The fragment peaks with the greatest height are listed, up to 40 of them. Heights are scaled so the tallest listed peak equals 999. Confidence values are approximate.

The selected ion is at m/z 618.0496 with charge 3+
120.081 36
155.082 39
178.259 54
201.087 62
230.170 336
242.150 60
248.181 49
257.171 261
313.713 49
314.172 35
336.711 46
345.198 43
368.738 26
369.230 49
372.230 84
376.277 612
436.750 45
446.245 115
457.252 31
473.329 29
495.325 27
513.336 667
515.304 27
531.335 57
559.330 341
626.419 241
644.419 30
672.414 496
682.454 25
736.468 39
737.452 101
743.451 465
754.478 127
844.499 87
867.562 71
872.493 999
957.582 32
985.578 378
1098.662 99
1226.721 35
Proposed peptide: [+229.1629]-DTILAELLQIHK[+229.1629] (near certain, 99%)
Formula: C79[13C]8H148N18[15N]2O23
Intensity explained: 92%
Backbone bonds with an ion: 11 of 11
Precursor neutral mass: 1851.127 Da
Assignments: 376.277 y1 +K[+229.1629], 513.336 y2 +H, 257.171 y2^2, 626.419 y3 +I, 313.713 y3^2, 754.478 y4 +Q, 867.562 y5 +L, 345.198 b1 +[+229.1629]-D, 446.245 b2 +T, 559.330 b3 +I, 672.414 b4 +L, 743.451 b5 +A, 872.493 b6 +E, 985.578 b7 +L, 1098.662 b8 +L, 1226.721 b9 +Q, 495.325 y2-H2O, 736.468 y4-H2O, 737.452 y4-NH3, 369.230 y4-NH3^2, 531.335 a3, 644.419 a4, 844.499 a6, 957.582 a7, 201.087 internal-AE, 242.150 internal-LQ, 314.172 internal-LAE, 230.170 cleaved tag

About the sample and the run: Material from Cricetulus griseus was analysed. Conditions of this sample: tmt channels: CHO-K1-IgG cells, CHL-YN-IgG cells, lung tissue (triplicates); fraction: 24. Protein digestion was performed with trypsin. Note that the data were acquired on Orbitrap Fusion Lumos with HCD fragmentation.